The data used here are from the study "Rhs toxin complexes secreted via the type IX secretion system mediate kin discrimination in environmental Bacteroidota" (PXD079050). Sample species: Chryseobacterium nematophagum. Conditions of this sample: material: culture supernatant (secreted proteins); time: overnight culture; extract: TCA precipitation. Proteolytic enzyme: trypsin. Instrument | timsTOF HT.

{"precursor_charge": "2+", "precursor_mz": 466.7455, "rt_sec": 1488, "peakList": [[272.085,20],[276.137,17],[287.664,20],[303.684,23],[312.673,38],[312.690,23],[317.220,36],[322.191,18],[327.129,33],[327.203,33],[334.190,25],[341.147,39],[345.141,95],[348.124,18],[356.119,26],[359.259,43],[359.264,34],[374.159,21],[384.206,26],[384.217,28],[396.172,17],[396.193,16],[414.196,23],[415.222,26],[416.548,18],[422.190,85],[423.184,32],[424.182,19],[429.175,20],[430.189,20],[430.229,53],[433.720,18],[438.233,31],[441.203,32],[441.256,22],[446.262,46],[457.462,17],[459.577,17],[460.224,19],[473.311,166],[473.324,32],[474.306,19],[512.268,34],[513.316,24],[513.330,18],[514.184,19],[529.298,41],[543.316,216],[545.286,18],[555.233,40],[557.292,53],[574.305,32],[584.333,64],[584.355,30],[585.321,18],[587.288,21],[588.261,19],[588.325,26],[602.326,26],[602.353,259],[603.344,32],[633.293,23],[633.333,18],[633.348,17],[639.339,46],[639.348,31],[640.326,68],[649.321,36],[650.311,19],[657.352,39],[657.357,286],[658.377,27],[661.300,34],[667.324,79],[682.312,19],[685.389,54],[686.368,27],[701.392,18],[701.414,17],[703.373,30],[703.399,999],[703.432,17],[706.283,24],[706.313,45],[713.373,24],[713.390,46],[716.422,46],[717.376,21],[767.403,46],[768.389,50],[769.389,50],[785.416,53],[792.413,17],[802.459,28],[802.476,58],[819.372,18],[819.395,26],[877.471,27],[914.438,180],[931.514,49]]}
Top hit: FQNPELGK (prob. 0.99)
Mods: none | Elemental formula: C42H65N11O13 | Theoretical neutral mass: 931.4763 Da | Error: +0.1 ppm | Intensity explained: 18% | Bond coverage: 5 of 7 | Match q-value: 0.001 | Observed mass: 931.476 Da | Order taken from the database: L6-K8
Fragment ions:
ion	m/z
b2	276.137
y3	317.220
y7-H2O 2+	384.206
y4	446.262
y5	543.316
y6-H2O	639.348
y6-NH3	640.326
y6	657.357
y7-H2O	767.403
y7-NH3	768.389
y7-NH3 isotope	769.389
y7	785.416